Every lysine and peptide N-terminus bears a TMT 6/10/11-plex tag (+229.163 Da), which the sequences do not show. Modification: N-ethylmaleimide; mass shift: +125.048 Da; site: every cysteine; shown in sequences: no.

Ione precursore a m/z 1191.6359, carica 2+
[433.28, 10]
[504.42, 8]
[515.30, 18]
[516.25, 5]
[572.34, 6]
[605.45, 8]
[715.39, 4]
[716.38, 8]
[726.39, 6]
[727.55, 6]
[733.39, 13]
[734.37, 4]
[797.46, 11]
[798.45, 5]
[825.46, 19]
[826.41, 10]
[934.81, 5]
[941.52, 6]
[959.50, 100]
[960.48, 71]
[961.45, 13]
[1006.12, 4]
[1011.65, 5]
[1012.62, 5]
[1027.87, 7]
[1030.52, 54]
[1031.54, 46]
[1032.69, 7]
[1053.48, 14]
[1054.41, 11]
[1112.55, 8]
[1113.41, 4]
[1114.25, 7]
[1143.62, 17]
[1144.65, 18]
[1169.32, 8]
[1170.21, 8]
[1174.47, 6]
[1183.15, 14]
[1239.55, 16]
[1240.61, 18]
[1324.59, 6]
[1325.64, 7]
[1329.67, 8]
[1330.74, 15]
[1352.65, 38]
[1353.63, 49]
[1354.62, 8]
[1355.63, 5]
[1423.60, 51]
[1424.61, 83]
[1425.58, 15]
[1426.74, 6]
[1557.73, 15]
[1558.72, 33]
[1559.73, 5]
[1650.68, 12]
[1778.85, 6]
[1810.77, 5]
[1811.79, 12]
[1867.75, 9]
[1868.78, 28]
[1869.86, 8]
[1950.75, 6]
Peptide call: VGEGPGVCWLAPEQTAGK
P(correct): 99%
Formula: C101[13C]8H170N24[15N]2O31S
Monoisotopic mass: 2381.2455 Da
Precursor error: +4.9 ppm
Intensity explained: 53%
Backbone bonds with an ion: 12 of 17
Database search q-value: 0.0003
From protein: Aminopeptidase B (Rnpep, Q8VCT3)
Organism: Mus musculus
Observed mass: 2381.257 Da
Identified fragments: 433.28 = y2 +GK | 504.42 = y3 +A | 605.45 = y4 +T | 733.39 = y5 +Q | 959.50 = y7 +PE | 1030.52 = y8 +A | 1143.62 = y9 +L | 1329.67 = y10 +W | 1557.73 = y11 +C | 1810.77 = y14 +PGV | 1867.75 = y15 +G | 515.30 = b3 +VGE | 726.39 = b6 +GPG | 825.46 = b7 +V | 1053.48 = b8 +C | 1239.55 = b9 +W | 1352.65 = b10 +L | 1423.60 = b11 +A | 715.39 = y5-H2O | 716.38 = y5-NH3 | 941.52 = y7-H2O | 1012.62 = y8-H2O | 797.46 = a7 | 1324.59 = a10 | 516.25 = b3 13C | 734.37 = y5 13C | 826.41 = b7 13C | 960.48 = y7 13C | 1054.41 = b8 13C

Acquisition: Organism: Mus musculus. Protease for the digest: trypsin. MS/MS on LTQ Orbitrap Velos, fragmentation by CID. Fragments were measured at unit resolution, so match them within 0.5 m/z.